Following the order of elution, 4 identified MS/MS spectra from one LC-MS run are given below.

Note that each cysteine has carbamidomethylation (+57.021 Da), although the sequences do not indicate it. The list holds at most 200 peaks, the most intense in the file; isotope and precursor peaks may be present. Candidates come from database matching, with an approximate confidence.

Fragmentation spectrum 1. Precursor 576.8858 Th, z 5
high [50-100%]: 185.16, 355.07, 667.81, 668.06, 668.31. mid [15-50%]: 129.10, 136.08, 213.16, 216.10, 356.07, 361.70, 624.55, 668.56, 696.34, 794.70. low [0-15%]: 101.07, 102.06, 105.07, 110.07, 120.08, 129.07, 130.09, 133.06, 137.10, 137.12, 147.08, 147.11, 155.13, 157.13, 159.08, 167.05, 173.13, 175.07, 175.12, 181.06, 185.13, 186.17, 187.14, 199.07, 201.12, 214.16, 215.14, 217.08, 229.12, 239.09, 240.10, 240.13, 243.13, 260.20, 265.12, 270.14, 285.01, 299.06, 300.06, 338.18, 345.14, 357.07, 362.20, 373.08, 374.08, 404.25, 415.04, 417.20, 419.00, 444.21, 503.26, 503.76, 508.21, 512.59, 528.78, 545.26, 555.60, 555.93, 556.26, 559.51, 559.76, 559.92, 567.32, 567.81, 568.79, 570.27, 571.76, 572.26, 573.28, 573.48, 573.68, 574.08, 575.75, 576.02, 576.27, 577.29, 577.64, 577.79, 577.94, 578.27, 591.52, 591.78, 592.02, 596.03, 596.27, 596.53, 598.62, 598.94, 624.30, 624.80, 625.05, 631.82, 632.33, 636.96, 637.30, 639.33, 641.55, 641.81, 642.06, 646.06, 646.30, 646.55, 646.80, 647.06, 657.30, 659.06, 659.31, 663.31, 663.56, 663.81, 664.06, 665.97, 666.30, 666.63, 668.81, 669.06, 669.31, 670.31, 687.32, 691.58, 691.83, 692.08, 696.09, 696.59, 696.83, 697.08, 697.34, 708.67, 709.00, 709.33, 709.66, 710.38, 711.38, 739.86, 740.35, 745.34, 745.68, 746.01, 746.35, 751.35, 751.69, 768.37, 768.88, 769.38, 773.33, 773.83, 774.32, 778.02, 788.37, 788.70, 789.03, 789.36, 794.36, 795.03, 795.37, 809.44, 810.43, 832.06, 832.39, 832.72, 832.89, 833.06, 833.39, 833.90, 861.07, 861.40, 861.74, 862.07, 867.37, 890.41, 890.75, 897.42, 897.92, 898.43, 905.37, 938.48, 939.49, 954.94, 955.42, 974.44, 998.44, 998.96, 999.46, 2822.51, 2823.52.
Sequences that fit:
- VLSSIEQKSN[Deamidated]EEGSEEKGPEVREYR (0.90)
- VLSSIEQ[Deamidated]KSNEEGSEEKGPEVREYR (0.05)
Mods: deamidation on N10; Chemical formula: C120H194N34O48
Ion assignments for the first candidate:
  185.16 a2
  213.16 b2
  696.34 y11^2+
  136.08 Imm-Y
  361.70 y5^2+
  794.70 y20^3+ M+1
  102.06 Imm-E
  794.36 y20^3+
  832.39 y21^3+ M+1
  666.30 y17^3+ M+1
  665.97 y17^3+
  708.67 y18^3+
  696.83 y11^2+ M+1
  768.88 y13^2+ M+1
  832.72 y21^3+ M+2
  709.00 y18^3+ M+1
  186.17 a2 M+1
  768.37 y13^2+
  503.26 y8^2+
  832.06 y21^3+
  861.40 y22^3+ M+1
  362.20 y5^2+ M+1
  795.03 y20^3+ M+2
  338.18 y2
  573.68 precursor-NH3^5+ M+1
  709.33 y18^3+ M+2
  573.28 precursor-H2O^5+
  751.35 y19^3+
  555.93 y14^3+ M+1
  861.07 y22^3+
  861.74 y22^3+ M+2
  512.59 y13^3+
  636.96 y16^3+
  555.60 y14^3+
  101.07 Imm-Q
  567.32 y9^2+
  751.69 y19^3+ M+1
  897.92 y15^2+ M+1
  769.38 y13^2+ M+2
  666.63 y17^3+ M+2
  739.86 y12^2+
  573.48 precursor-NH3^5+
  897.42 y15^2+
  998.44 y17^2+
  745.34 b14^2+
  697.34 y11^2+ M+2
  598.62 y15^3+
  567.81 y9^2+ M+1
  954.94 y16^2+
  862.07 y22^3+ M+3
  175.12 y1
  631.82 y10^2+
  503.76 y8^2+ M+1
  444.21 internal EEKG
  833.06 y21^3+ M+3
  556.26 y14^3+ M+2
  417.20 internal SSIE
  709.66 y18^3+ M+3
  214.16 b2 M+1

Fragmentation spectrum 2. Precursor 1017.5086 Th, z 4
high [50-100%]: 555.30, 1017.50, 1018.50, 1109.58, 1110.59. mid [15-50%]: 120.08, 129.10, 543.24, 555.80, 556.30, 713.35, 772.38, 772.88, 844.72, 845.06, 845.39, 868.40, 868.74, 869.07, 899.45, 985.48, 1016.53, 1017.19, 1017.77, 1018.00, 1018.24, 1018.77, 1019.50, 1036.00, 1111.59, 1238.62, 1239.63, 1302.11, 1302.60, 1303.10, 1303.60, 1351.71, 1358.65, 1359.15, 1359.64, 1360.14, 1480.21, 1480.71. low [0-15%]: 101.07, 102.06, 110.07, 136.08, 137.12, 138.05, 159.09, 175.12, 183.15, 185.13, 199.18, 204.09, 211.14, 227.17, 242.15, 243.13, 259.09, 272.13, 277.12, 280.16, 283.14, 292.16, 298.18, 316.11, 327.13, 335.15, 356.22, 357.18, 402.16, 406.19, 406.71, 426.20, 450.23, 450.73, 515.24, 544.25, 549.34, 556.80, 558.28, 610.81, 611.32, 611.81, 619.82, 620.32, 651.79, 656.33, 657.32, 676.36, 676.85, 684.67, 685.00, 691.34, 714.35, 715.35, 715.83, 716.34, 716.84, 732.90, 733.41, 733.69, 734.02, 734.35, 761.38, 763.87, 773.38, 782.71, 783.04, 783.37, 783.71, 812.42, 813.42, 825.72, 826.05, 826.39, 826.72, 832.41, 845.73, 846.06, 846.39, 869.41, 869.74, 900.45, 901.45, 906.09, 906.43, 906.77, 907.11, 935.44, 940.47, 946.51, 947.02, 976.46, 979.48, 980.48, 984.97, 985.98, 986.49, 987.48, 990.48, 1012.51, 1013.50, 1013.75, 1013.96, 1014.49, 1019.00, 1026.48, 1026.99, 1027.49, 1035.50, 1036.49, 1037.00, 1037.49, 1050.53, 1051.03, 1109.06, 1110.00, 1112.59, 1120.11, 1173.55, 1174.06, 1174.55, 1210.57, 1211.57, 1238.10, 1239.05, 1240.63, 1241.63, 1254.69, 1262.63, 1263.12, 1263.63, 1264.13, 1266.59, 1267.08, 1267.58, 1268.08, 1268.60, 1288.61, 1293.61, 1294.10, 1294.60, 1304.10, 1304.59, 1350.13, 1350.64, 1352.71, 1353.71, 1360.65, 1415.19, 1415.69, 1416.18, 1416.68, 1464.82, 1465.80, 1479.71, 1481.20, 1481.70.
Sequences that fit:
- FYKHNAAFCYKLPDNVTFEEGALIEPLSVGIHACR (0.99)
Mods: only the fixed ones; Chemical formula: C185H276N48O52S2
Ion assignments:
  1109.58 y10
  1017.50 precursor^4+
  555.30 y10^2+
  1110.59 y10 M+1
  1302.60 b22^2+ M+1
  1238.62 y11
  555.80 y10^2+ M+1
  713.35 y6
  1303.10 b22^2+ M+2
  1239.63 y11 M+1
  1359.15 b23^2+ M+1
  1302.11 b22^2+
  845.06 b21^3+ M+1
  1359.64 b23^2+ M+2
  899.45 y8
  772.38 b12^2+
  120.08 Imm-F
  1111.59 y10 M+2
  1303.60 b22^2+ M+3
  845.39 b21^3+ M+2
  772.88 b12^2+ M+1
  868.74 b22^3+ M+1
  543.24 y4
  844.72 b21^3+
  1358.65 b23^2+
  1360.14 b23^2+ M+3
  1480.21 b25^2+ M+1
  869.07 b22^3+ M+2
  1351.71 y12
  1480.71 b25^2+ M+2
  556.30 y10^2+ M+2
  868.40 b22^3+
  985.48 b16^2+ M+1
  1036.00 b17^2+ M+1
  1263.12 y23^2+ M+1
  610.81 y11-H2O^2+
  1352.71 y12 M+1
  773.38 b12^2+ M+2
  136.08 Imm-Y
  812.42 y7
  1415.69 b24^2+ M+1
  984.97 b16^2+
  1481.20 b25^2+ M+3
  619.82 y11^2+
  714.35 y6 M+1
  1036.49 b17^2+ M+2
  1035.50 b17^2+
  183.15 internal LP-CO
  826.05 b20^3+ M+1
  1262.63 y23^2+
  1173.55 b19^2+
  1479.71 b25^2+
  845.73 b21^3+ M+3
  906.43 b23^3+ M+1
  1240.63 y11 M+2
  869.41 b22^3+ M+3
  900.45 y8 M+1
  406.19 y3
  716.34 b11^2+ M+1
  1263.63 y23^2+ M+2
  676.36 y12^2+
  985.98 b16^2+ M+2
  611.32 y11-H2O^2+ M+1
  272.13 y4^2+
  783.04 b19^3+ M+1
  110.07 Imm-H
  715.83 b11^2+
  1174.06 b19^2+ M+1
  1266.59 b21^2+
  826.39 b20^3+ M+2
  227.17 internal LI
  450.23 y8^2+
  211.14 internal LP
  1416.18 b24^2+ M+2
  1174.55 b19^2+ M+2
  783.37 b19^3+ M+2
  175.12 y1
  243.13 internal IE
  558.28 b4-H2O
  782.71 b19^3+
  1112.59 y10 M+3
  620.32 y11^2+ M+1
  298.18 internal PLS
  906.09 b23^3+
  357.18 y6^2+
  825.72 b20^3+
  283.14 a2
  102.06 Imm-E
  1353.71 y12 M+2
  199.18 internal LI-CO
  1027.49 b17-H2O^2+ M+2
  544.25 y4 M+1
  280.16 internal PLS-H2O
  656.33 y5
  316.11 internal EEG
  733.41 y13^2+ M+1
  185.13 internal AL
  335.15 y2
  1416.68 b24^2+ M+3
  1264.13 y23^2+ M+3
  813.42 y7 M+1
  356.22 internal LIE
  1350.64 b23-NH3^2+ M+1
  242.15 internal GAL
  277.12 internal FE
  1415.19 b24^2+
  1294.10 b22-NH3^2+ M+1
  450.73 y8^2+ M+1
  832.41 b7
  763.87 b12-NH3^2+
  906.77 b23^3+ M+2
  1037.00 b17^2+ M+3
  826.72 b20^3+ M+3
  901.45 y8 M+2
  327.13 internal PDN
  1241.63 y11 M+3
  611.81 y11-H2O^2+ M+2
  1026.48 b17-H2O^2+
  426.20 internal PDNV
  1026.99 b17-H2O^2+ M+1
  783.71 b19^3+ M+3
  979.48 b8
  732.90 y13^2+
  292.16 internal YK
  715.35 y6 M+2
  907.11 b23^3+ M+3
  259.09 internal EE
  935.44 b15^2+
  406.71 y7^2+
  1294.60 b22-NH3^2+ M+2
  1293.61 b22-NH3^2+
  761.38 b6
  976.46 b16-NH3^2+
  716.84 b11^2+ M+2
  986.49 b16^2+ M+3
  1350.13 b23-NH3^2+
  651.79 b10^2+
  556.80 y10^2+ M+3
  980.48 b8 M+1

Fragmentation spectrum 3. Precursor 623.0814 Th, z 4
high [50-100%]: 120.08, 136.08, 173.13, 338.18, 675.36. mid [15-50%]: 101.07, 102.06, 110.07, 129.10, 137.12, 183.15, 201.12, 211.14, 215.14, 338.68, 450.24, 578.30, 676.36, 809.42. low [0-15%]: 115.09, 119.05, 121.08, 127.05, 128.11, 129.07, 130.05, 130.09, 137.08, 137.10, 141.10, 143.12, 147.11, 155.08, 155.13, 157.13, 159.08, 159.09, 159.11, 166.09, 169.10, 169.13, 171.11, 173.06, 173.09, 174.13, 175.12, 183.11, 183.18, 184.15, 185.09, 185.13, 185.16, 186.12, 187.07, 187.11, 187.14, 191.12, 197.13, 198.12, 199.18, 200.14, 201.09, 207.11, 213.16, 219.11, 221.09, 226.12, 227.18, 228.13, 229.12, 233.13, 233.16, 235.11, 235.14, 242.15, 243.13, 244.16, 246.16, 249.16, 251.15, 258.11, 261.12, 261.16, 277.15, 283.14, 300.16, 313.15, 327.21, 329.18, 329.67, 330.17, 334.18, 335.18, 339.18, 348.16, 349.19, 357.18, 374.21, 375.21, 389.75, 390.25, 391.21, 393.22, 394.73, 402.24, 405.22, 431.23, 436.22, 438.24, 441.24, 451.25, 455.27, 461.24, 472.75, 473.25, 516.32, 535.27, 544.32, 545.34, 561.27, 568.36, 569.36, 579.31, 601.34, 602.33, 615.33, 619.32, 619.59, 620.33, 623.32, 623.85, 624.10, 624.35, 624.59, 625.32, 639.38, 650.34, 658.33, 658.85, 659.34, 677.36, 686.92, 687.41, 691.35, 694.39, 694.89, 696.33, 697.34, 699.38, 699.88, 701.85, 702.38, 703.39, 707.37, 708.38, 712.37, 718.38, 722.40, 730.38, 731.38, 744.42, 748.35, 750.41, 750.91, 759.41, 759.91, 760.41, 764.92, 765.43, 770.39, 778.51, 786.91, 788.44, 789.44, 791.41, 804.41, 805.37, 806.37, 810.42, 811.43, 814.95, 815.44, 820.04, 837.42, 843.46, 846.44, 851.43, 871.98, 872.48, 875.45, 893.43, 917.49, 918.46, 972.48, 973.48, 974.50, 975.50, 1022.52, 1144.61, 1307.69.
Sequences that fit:
- YGKSPYLYPLYGLGELPQGFAR (0.99)
Mods: none; Chemical formula: C120H173N27O31
Ion assignments:
  136.08 Imm-Y
  675.36 y6
  120.08 Imm-F
  338.18 y6^2+
  676.36 y6 M+1
  102.06 Imm-E
  450.24 y4
  338.68 y6^2+ M+1
  183.15 internal PL-CO
  211.14 internal PL
  578.30 y5
  101.07 Imm-Q
  809.42 b7
  143.12 internal GL-CO
  187.07 internal GE
  972.48 b8
  374.21 internal PYL
  171.11 internal GL
  226.12 internal PQ
  974.50 y9
  175.12 y1
  810.42 b7 M+1
  261.12 internal PY
  137.08 Imm-Y M+1
  329.67 y6-NH3^2+
  788.44 y7
  677.36 y6 M+2
  300.16 internal LGE
  228.13 internal GLG
  975.50 y9 M+1
  973.48 b8 M+1
  431.23 internal PLYG
  451.25 y4 M+1
  579.31 y5 M+1
  544.32 internal PLYGL
  121.08 Imm-F M+1
  233.13 internal PY-CO
  759.41 y14^2+
  249.16 internal YL-CO
  339.18 y6^2+ M+2
  696.33 b6
  1144.61 y11
  791.41 b7-H2O
  186.12 internal GK
  334.18 internal LYG
  246.16 y2
  789.44 y7 M+1
  601.34 internal PLYGLG
  436.22 b4
  759.91 y14^2+ M+1
  561.27 y5-NH3
  535.27 b9^2+
  357.18 internal GLGE
  394.73 y7^2+
  348.16 internal SPY
  750.41 y14-H2O^2+
  658.33 y6-NH3
  1307.69 y12
  461.24 internal SPYL
  221.09 b2
  283.14 internal PQG
  219.11 internal FA
  185.09 internal SP
  184.15 internal PL-CO M+1
  191.12 internal FA-CO
  375.21 internal PYL M+1
  277.15 internal YL
  349.19 b3
  697.34 b6 M+1
  701.85 b12^2+
  811.43 b7 M+2
  198.12 internal PQ-CO
  917.49 y8
  786.91 b14^2+
  330.17 y6-NH3^2+ M+1
  750.91 y14-H2O^2+ M+1
  851.43 b15^2+
  393.22 y3

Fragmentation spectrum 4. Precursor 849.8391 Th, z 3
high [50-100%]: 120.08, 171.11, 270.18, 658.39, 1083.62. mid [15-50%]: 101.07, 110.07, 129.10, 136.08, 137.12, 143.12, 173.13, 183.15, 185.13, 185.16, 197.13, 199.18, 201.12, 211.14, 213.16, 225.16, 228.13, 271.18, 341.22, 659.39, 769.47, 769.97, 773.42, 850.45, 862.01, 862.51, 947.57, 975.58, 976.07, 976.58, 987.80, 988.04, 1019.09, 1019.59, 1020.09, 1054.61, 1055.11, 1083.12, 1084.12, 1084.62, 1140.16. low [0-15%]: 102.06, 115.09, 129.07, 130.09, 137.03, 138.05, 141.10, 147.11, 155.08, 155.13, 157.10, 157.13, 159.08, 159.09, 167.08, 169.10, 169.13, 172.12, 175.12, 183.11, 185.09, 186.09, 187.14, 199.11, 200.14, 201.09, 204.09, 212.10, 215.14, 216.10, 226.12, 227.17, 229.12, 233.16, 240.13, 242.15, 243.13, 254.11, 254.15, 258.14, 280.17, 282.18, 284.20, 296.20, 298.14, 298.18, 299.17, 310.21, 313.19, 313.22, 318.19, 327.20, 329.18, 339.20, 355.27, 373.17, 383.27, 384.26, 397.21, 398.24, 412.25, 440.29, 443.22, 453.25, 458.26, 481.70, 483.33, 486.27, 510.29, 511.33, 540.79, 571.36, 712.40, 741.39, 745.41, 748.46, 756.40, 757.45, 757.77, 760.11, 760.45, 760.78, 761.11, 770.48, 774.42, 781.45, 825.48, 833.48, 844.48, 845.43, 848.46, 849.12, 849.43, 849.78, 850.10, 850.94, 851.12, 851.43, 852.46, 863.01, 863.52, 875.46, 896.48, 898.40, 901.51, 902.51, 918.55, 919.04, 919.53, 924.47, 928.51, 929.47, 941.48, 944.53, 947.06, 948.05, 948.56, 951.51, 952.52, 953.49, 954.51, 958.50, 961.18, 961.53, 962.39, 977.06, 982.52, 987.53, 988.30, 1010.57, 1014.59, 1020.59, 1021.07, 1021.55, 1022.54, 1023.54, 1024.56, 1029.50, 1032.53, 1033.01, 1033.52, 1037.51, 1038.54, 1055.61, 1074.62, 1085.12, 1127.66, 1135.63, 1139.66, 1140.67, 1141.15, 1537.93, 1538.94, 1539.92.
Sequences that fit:
- VAVLGASGGIGQPLSLLLKN[Deamidated]SPLVSR (0.99)
Mods: deamidation on N20; Chemical formula: C114H199N31O34
Ion assignments:
  270.18 b3
  171.11 b2
  1083.62 y22^2+ M+1
  658.39 y6
  1019.59 y20^2+ M+1
  1083.12 y22^2+
  1084.12 y22^2+ M+2
  1019.09 y20^2+
  976.07 y19^2+ M+1
  862.01 y16^2+
  769.47 y14^2+
  773.42 y7
  862.51 y16^2+ M+1
  975.58 y19^2+
  769.97 y14^2+ M+1
  1020.09 y20^2+ M+2
  143.12 a2
  976.58 y19^2+ M+2
  341.22 internal AVLG
  1054.61 y21^2+
  101.07 Imm-Q
  1084.62 y22^2+ M+3
  659.39 y6 M+1
  1140.16 y23^2+ M+1
  271.18 b3 M+1
  1055.11 y21^2+ M+1
  228.13 internal GGI
  947.57 y18^2+ M+1
  242.15 internal LGA
  299.17 internal IGQ
  947.06 y18^2+
  1139.66 y23^2+
  863.01 y16^2+ M+2
  901.51 y8
  1055.61 y21^2+ M+2
  774.42 y7 M+1
  175.12 y1
  1538.94 y14 M+1
  1537.93 y14
  383.27 b4
  1020.59 y20^2+ M+3
  511.33 b6
  284.20 internal AVL
  355.27 a4
  1014.59 y9
  770.48 y14^2+ M+2
  902.51 y8 M+1
  918.55 y17^2+
  571.36 y5
  760.11 y23^3+
  1074.62 y22-NH3^2+
  712.40 b9
  339.20 internal QPL
  216.10 internal GAS
  483.33 a6
  1010.57 b12
  280.17 internal PLS-H2O
  298.18 internal PLS
  440.29 b5
  172.12 b2 M+1
  329.18 internal LGAS
  825.48 b10
  310.21 internal PLV
  756.40 y7-NH3

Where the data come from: The sample was prepared from Homo sapiens. Peptides were produced with trypsin as the protease. Fragmented by HCD.